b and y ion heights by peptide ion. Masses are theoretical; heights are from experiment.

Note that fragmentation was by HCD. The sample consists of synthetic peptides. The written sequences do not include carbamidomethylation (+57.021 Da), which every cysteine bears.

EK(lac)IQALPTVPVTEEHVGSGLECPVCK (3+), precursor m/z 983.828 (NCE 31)
147.113 36 y1+
307.143 9 y2+
330.166 100 b2+
378.219 2 b6++
443.250 33 b3+
503.265 2 y4+
571.309 18 b4+
642.346 59 b5+
736.337 6 y13++
755.430 3 b6+
800.858 6 y14++
852.483 1 b7+
962.443 3 y8+
1600.709 3 y14+

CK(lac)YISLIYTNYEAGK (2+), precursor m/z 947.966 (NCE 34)
147.113 18 y1+
204.134 24 y2+
275.171 57 y3+
404.214 39 y4+
567.277 44 y5+
681.320 46 y6+
782.368 64 y7+
810.884 64 b12++
945.431 100 y8+
1058.515 59 y9+
1171.599 28 y10+
1258.631 90 y11+
1371.715 35 y12+
1534.779 30 y13+

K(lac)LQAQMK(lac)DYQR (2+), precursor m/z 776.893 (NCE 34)
175.119 30 y1+
303.178 10 y2+
314.207 43 b2+
442.266 39 b3+
466.241 42 y3+
513.303 8 b4+
581.268 26 y4+
781.384 30 y5+
912.424 54 y6+
1040.483 43 y7+
1111.520 100 y8+
1239.579 99 y9+
1352.663 23 y10+

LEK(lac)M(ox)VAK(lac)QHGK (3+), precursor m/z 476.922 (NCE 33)
147.113 10 y1+
204.134 34 y2+
222.129 1 b3++
243.134 20 b2+
295.646 12 b4++
335.188 10 y5++
341.193 60 y3+
370.706 12 y6++
420.240 12 y7++
443.250 41 b3+
469.252 25 y4+
493.758 13 y8++
590.285 24 b4+
593.816 32 y9++
613.316 1 b9++
658.337 9 y10++
669.368 82 y5+
689.354 9 b5+
740.405 100 y6+
760.391 3 b6+
839.473 58 y7+
986.509 21 y8+

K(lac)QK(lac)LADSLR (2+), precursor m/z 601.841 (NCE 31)
175.119 100 y1+
288.203 40 y2+
329.182 35 b2+
375.235 9 y3+
437.753 1 y7++
490.262 7 y4+
529.298 9 b3+
561.299 15 y5+
642.382 1 b4+
674.383 21 y6+
828.446 1 b6+
874.499 33 y7+
915.478 1 b7+
1002.558 10 y8+

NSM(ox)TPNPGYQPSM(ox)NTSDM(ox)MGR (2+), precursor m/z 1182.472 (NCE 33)
175.119 30 y1+
202.082 28 b2+
349.118 87 b3+
450.165 89 b4+
510.216 71 y4+
852.345 37 y15++
1258.486 100 y11+
1703.682 41 y15+
1914.778 36 y17+

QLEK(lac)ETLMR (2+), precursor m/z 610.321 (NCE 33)
175.119 42 y1+
242.150 12 b2+
306.159 25 y2+
371.193 10 b3+
419.243 24 y3+
425.229 8 y6++
520.291 68 y4+
649.334 97 y5+
801.399 2 b6+
849.450 64 y6+
978.492 100 y7+
1091.577 14 y8+